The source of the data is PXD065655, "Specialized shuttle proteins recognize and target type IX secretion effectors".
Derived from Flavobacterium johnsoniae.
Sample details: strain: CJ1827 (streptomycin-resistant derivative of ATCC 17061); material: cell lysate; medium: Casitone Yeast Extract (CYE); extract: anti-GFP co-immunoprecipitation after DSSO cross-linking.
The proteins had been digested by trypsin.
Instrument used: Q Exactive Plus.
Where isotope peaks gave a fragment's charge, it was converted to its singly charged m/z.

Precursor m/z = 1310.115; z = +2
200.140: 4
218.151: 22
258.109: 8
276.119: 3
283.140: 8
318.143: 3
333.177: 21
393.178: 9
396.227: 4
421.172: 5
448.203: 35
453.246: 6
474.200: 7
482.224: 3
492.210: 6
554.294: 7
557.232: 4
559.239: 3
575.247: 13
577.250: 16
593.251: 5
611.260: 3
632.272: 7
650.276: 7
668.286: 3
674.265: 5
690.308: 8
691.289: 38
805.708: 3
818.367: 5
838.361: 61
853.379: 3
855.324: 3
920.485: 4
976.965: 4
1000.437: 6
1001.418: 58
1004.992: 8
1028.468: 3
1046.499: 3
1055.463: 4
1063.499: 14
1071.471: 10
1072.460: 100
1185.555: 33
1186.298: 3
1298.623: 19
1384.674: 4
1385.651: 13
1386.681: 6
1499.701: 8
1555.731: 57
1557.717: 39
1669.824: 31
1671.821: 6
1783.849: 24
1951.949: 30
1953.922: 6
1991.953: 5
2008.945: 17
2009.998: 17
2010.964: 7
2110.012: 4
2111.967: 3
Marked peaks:
218.151,y2 +AK
333.177,y3 +D
448.203,y4 +N[+0.9840]
577.250,y5 +E
691.289,y6 +N
838.361,y7 +F
1001.418,y8 +Y
1072.460,y9 +A
1185.555,y10 +I
1298.623,y11 +L
1385.651,y12 +S
1499.701,y13 +N
1669.824,y15 +LG
1783.849,y16 +N
1951.949,y18 +PA
2008.945,y19 +G
1004.992,y19^2+
2110.012,y20 +T
276.119,b3 +TSS
611.260,b6 +YAT
668.286,b7 +G
1063.499,b11
200.140,y2-H2O
559.239,y5-H2O
674.265,y6-NH3
1991.953,y19-NH3
258.109,b3-H2O
421.172,b4-H2O
492.210,b5-H2O
593.251,b6-H2O
650.276,b7-H2O
818.367,b9-H2O
1046.499,b11-NH3
283.140,internal PAN
393.178,internal YATG
396.227,internal PANL
453.246,internal PANLG
What it could be:
* TSSYATGPANLGNSLIAYFNEN[+0.9840]DAK: firm
Elemental formula: C114H171N29O42 | Matched intensity: 73% | Backbone bonds with an ion: 19 of 24 | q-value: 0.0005 | Order not shown by the fragments: T1-S3, Y4-A5, P8-A9, A24-K25